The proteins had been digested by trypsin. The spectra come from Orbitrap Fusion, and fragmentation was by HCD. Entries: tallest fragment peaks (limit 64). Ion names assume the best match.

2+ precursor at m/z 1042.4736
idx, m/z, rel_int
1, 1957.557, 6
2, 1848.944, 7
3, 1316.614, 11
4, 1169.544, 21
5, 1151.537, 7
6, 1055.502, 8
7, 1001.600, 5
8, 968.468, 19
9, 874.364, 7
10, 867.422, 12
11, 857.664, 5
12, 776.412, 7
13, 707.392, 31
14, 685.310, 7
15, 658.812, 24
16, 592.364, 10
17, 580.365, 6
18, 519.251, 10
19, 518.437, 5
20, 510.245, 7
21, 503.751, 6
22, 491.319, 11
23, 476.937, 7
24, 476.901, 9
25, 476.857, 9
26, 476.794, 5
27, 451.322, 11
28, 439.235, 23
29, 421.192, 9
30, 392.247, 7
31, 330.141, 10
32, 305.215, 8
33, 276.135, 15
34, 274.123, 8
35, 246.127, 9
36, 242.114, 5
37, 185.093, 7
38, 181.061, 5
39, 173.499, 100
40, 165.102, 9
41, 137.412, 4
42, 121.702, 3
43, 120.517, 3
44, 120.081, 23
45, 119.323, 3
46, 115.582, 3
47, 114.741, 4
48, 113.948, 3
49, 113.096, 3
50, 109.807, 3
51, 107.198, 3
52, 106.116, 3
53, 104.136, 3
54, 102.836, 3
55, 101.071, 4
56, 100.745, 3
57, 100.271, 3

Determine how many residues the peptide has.
15 residues in total.

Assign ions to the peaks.
b1 +[+304.2071]-S (392.247), b2 +V (491.319), b3 +T (592.364), b4 +D (707.392), b5 +C[+57.0215] (867.422), b6 +T (968.468), b7 +S (1055.502), b8 +N (1169.544), b9 +F (1316.614), y3-H2O (330.141), b8-H2O (1151.537), FC[+57.0215]L internal (421.192), immonium Q (101.071), immonium F (120.081), intact tag (305.215)

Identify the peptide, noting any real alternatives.
[+304.2071]-SVTDC[+57.0215]TSNFC[+57.0215]LFQSN (high, 99%)